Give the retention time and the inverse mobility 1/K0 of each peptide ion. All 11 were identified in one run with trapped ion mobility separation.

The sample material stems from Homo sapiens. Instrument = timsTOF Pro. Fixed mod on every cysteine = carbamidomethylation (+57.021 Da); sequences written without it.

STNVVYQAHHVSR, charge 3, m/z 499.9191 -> 1/K0 0.809, RT 18.2 min
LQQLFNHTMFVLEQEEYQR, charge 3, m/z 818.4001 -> 1/K0 1.042, RT 75.4 min
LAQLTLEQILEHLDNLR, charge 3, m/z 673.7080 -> 1/K0 0.922, RT 102.0 min
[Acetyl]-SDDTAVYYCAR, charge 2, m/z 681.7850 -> 1/K0 0.964, RT 37.6 min
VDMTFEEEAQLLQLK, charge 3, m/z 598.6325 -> 1/K0 0.887, RT 86.0 min
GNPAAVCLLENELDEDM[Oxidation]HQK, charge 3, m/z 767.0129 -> 1/K0 0.974, RT 67.3 min
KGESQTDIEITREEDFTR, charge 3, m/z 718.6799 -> 1/K0 0.966, RT 41.1 min
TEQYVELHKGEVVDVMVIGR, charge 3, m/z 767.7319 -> 1/K0 0.977, RT 60.4 min
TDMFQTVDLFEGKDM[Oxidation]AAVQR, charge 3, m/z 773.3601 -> 1/K0 0.982, RT 73.4 min
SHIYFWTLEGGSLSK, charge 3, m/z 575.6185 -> 1/K0 0.827, RT 68.1 min
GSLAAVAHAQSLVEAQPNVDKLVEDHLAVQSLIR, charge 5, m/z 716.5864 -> 1/K0 0.964, RT 84.3 min